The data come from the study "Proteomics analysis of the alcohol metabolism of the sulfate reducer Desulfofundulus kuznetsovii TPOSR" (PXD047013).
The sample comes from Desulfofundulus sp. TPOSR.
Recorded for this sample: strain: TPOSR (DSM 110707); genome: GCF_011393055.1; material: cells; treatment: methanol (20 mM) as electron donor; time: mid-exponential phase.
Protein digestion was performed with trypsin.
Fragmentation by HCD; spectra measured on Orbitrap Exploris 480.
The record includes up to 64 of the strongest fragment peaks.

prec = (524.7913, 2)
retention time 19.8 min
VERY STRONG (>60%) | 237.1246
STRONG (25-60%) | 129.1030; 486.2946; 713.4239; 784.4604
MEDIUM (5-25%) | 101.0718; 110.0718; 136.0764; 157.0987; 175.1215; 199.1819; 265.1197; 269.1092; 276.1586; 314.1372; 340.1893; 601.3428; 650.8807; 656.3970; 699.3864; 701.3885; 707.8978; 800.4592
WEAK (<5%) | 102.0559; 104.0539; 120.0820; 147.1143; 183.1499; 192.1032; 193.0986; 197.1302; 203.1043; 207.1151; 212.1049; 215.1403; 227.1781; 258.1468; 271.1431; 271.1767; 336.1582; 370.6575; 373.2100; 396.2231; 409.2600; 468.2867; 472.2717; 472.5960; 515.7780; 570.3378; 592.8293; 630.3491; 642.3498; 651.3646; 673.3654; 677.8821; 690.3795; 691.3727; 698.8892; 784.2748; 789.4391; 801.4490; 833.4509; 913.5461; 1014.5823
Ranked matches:
- TYAGGIPIEK [very high]
Elemental formula: C48H77N11O15 | Precursor mass error: +7.6 ppm | Backbone bonds with an ion: 6 of 9 | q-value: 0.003
What each peak is: y1+ 147.1143, y2+ 276.1586, y4+ 486.2946, y6+ 656.3970, y7+ 713.4239, y8+ 784.4604, b2+ 265.1197, b3+ 336.1582, y1-H2O+ 129.1030, y2-H2O+ 258.1468, y4-H2O+ 468.2867, a2+ 237.1246, internal PIE 340.1893, E immonium 102.0559, Y immonium 136.0764